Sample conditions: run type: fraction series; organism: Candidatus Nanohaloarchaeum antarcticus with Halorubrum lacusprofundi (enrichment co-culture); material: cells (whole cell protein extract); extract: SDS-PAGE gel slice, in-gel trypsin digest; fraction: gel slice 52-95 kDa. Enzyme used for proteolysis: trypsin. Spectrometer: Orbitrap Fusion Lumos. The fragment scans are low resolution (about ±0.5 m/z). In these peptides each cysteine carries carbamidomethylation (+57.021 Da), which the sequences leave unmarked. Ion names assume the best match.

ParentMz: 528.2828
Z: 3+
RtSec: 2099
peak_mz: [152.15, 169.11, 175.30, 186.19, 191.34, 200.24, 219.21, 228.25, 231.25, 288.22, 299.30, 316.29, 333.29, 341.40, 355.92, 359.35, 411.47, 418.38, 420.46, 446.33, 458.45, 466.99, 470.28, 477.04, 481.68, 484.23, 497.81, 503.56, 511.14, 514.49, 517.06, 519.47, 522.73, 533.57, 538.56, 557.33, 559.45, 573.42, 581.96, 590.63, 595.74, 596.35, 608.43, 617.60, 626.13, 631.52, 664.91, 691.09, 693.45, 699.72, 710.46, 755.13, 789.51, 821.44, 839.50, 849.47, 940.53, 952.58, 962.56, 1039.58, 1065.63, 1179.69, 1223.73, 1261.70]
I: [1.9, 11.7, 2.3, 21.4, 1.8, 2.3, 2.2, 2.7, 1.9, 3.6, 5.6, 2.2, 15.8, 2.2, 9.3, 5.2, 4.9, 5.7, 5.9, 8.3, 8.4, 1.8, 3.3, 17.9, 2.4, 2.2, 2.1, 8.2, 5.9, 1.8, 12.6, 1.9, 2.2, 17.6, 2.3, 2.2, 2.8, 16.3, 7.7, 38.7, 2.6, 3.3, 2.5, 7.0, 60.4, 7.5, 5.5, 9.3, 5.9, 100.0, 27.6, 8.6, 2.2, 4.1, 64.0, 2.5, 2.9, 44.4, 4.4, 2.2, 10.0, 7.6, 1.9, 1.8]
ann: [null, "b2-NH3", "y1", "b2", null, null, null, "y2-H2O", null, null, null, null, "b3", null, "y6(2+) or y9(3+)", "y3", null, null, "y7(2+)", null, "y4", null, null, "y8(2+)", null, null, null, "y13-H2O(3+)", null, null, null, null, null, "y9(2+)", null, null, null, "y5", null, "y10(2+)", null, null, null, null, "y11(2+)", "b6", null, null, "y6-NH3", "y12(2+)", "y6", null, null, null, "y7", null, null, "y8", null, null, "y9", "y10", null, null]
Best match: GQFANLIEHDVLAR
ID confidence: 0.99
PTMs: none; Elemental formula: C70H111N21O21; Theoretical neutral mass: 1581.8263 Da; Precursor mass error: +0.1 ppm; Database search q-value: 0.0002; Measured neutral mass: 1581.827 Da